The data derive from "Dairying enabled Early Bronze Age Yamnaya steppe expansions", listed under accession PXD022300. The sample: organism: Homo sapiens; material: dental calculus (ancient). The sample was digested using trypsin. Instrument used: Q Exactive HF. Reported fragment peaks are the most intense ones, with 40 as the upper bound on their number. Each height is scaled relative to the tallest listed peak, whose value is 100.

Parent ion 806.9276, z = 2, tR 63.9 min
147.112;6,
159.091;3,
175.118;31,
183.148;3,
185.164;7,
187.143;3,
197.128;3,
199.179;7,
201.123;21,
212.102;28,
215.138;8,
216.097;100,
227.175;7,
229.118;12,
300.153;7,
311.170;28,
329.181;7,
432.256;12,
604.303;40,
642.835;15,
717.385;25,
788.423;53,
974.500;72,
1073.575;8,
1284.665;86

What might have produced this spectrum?
TNLPNVWAIGDVTGR
Confidence in the match: almost certain

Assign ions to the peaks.
159.091 is imm W, 175.118 is y1, 201.123 is internal VT, 212.102 is internal PN, 216.097 is b2, 311.170 is b3-H2O, 329.181 is b3, 432.256 is y4, 604.303 is y6, 642.835 is y12^2+, 717.385 is y7, 788.423 is y8, 974.500 is y9, 1073.575 is y10, 1284.665 is y12

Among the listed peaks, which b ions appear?
b2 and b3.

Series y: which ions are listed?
y1, y4, y6, y7, y8, y9, y10 and y12.